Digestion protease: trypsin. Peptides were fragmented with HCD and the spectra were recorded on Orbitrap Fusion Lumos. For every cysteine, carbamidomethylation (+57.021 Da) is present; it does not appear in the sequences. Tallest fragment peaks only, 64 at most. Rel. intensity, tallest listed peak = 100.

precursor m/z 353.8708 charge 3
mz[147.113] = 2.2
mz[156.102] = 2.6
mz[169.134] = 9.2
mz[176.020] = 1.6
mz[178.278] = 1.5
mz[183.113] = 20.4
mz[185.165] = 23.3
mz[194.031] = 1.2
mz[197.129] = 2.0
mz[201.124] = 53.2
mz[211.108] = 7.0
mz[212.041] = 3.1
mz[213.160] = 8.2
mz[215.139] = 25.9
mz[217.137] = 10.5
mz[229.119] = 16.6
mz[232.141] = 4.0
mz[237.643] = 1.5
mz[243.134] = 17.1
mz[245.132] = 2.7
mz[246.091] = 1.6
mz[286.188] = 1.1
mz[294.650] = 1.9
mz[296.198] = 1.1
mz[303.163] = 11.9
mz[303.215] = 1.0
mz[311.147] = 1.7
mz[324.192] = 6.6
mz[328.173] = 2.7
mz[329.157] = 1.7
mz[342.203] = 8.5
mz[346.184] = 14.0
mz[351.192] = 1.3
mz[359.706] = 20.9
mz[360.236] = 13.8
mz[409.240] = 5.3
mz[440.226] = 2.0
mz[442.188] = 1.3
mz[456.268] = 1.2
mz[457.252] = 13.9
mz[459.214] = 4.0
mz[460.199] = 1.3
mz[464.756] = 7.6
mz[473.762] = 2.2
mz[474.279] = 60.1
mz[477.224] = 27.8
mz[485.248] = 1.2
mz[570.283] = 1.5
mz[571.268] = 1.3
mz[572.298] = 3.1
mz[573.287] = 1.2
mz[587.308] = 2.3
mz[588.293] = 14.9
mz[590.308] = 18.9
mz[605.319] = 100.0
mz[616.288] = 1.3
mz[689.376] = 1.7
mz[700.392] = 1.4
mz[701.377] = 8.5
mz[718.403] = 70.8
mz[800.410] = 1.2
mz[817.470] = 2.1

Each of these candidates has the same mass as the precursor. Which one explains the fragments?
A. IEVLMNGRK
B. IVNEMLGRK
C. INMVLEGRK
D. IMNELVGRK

Option: A; peptide: IEVLMNGRK.

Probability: 99%
Peak identities: 147.113 [y1]; 303.215 [y2]; 360.236 [y3]; 474.279 [y4]; 237.643 [y4++]; 605.319 [y5]; 303.163 [y5++]; 718.403 [y6]; 359.706 [y6++]; 817.470 [y7]; 409.240 [y7++]; 473.762 [y8++]; 243.134 [b2]; 342.203 [b3]; 457.252 [b8++]; 286.188 [y2-NH3]; 456.268 [y4-H2O]; 588.293 [y5-NH3]; 294.650 [y5-NH3++]; 701.377 [y6-NH3]; 351.192 [y6-NH3++]; 464.756 [y8-H2O++]; 324.192 [b3-H2O]; 215.139 [a2]; 185.165 [VL-CO internal]; 201.124 [EV-CO internal]; 211.108 [EV-H2O internal]; 213.160 [VL internal]; 217.137 [LM-CO internal]; 229.119 [EV internal]; 245.132 [LM internal]; 246.091 [MN internal]; 328.173 [NGR internal]; 459.214 [MNGR internal]